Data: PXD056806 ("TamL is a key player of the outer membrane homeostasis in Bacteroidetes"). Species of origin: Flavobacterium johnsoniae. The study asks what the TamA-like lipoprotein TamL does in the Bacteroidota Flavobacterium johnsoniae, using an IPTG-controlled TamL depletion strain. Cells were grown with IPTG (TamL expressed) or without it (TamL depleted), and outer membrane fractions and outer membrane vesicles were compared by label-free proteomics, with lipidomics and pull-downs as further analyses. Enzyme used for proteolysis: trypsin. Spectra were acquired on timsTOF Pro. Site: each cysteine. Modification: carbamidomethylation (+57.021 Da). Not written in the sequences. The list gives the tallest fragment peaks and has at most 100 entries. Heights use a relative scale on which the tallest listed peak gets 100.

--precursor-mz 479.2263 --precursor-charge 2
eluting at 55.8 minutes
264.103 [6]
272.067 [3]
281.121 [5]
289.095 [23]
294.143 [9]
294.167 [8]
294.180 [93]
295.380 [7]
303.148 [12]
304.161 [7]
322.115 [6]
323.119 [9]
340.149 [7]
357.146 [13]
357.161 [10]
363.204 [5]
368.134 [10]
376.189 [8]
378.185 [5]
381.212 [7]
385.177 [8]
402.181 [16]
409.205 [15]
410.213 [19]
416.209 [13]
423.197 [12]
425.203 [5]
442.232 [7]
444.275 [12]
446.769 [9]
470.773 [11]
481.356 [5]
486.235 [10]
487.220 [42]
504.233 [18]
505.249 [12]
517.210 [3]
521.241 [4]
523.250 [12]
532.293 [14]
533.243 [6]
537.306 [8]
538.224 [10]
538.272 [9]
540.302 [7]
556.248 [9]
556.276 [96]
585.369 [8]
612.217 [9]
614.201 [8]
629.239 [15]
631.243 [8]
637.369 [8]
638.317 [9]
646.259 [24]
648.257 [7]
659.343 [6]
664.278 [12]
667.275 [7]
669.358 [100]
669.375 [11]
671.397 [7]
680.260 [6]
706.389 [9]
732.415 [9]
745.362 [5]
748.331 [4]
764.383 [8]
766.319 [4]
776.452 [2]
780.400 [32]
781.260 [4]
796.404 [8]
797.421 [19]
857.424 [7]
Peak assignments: 294.18 [y2], 409.21 [y3], 556.28 [y4], 669.36 [y5], 797.42 [y6], 289.10 [b2], 402.18 [b3], 664.28 [b5], 538.27 [y4-18], 780.40 [y6-17], 272.07 [b2-17], 646.26 [b5-18], 523.25 [internal-IFDF]
Best candidate: CQIFDFK (0.99)
Modifications: only the fixed ones | Chemical formula: C44H64N10O12S | Monoisotopic mass: 956.4426 Da | Mass error: -4.7 ppm | Backbone bonds with an ion: 5 of 6 | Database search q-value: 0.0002 | Protein match: DNA polymerase III subunit gamma/tau (dnaX, A0A1M5UIV5) | Organism: Flavobacterium johnsoniae | Observed mass: 956.438 Da | Order taken from the database: F6-K7